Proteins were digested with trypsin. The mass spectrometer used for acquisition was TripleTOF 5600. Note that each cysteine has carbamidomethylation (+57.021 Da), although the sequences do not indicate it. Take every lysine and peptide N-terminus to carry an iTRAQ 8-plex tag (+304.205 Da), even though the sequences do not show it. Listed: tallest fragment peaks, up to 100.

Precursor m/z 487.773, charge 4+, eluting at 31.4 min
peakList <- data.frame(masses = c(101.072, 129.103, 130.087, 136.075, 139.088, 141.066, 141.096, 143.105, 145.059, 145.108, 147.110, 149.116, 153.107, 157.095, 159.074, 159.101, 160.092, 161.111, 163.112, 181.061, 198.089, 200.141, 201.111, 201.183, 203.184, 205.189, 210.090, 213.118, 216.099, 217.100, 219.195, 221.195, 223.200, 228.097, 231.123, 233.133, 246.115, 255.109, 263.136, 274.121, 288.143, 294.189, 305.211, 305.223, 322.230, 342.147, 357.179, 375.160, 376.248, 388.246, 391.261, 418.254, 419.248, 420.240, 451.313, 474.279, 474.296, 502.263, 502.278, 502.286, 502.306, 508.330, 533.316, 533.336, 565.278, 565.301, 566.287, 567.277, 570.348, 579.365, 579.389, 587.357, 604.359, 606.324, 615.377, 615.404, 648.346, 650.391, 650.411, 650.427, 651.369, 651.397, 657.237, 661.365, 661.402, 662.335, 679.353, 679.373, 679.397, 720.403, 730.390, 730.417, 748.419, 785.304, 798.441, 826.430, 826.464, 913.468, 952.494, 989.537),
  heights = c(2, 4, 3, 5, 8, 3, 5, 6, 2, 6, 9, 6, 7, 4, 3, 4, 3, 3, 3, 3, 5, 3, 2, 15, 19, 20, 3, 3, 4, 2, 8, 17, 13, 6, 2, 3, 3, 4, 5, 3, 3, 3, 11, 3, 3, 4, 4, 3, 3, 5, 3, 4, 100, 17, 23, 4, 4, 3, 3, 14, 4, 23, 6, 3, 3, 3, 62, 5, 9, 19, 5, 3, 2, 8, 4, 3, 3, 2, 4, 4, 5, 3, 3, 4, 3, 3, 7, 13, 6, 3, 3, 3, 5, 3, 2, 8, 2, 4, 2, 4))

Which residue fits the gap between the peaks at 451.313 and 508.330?
They sit 57.017 apart, and that matches glycine (G) (residue mass 57.021).

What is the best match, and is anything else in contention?
NM(+15.99)LFSGTNIAAGK (very high)

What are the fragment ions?
305.211 whole tag, 391.261 a_1, 419.248 b_1, 451.313 y_1, 502.286 b_2-CH4SO, 508.330 y_2, 566.287 b_2, 579.365 y_3, 650.411 y_4, 651.369 a_3, 661.365 b_3-H2O, 662.335 b_3-NH3, 679.373 b_3, 798.441 a_4, 826.430 b_4, 913.468 b_5, 952.494 b_6-H2O

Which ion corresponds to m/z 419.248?
m/z 419.248 is labelled b_1, which refers to the first residue (N), charge 1+.

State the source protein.
Sarcoplasmic/endoplasmic reticulum calcium ATPase 2 (ATP2A2, Q00779), residues 206 to 218; number of other genes with the same peptide: 1.

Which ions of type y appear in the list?
y1, y2, y3 and y4.

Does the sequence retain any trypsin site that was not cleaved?
No.